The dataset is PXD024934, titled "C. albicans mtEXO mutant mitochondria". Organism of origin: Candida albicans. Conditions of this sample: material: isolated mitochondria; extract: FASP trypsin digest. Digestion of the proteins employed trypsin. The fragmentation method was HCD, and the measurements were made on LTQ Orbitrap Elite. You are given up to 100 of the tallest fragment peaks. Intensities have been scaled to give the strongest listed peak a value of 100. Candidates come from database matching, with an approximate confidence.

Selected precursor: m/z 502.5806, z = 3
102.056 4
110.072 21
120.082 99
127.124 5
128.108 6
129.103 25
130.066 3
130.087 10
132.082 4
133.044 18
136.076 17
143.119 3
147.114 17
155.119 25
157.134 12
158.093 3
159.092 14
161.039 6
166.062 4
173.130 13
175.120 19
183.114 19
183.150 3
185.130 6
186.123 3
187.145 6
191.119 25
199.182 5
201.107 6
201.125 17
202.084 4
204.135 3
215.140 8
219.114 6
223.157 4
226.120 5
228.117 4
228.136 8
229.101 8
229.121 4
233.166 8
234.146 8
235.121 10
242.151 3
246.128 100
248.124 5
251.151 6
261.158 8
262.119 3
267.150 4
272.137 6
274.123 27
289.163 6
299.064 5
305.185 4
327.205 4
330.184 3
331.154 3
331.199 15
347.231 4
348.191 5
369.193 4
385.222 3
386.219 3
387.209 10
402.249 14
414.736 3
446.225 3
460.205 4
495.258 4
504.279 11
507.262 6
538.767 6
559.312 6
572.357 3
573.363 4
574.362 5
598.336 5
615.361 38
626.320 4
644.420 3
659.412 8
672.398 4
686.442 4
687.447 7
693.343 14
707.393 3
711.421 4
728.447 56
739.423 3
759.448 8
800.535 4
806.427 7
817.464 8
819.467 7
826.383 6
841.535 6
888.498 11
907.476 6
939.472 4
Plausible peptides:
- AFNPHLAEMFSNK (confident)
Modifications: none
Chemical formula: C68H100N18O19S
Monoisotopic mass: 1504.7133 Da
Matched intensity: 24%
Bonds covered: 8 of 12
Source protein: Mitochondrial transcription factor 1 (CAALFM_C202120WA, Q5ALP7)
Position in protein: 9-21
Measured neutral mass: 1504.720 Da
Fragment matches: E immonium (102.056), H immonium (110.072), F immonium (120.082), y(1)-18 (129.103), y(1)-17 (130.087), y(1) (147.114), a(2) (191.119), b(2)-18 (201.107), b(2) (219.114), y(2) (261.158), y(3)-18 (330.184), y(3) (348.191), y(4) (495.258), y(9)^2 (538.767), y(7) (826.383), y(8) (939.472)
Likely interfering peptide: C(+57.02)LLNVLNR (2+), giving y(1) (175.120), b(2) (274.123), y(2) (289.163), b(3) (387.209), y(3) (402.249), y(5) (615.361), y(6) (728.447), y(7) (841.535)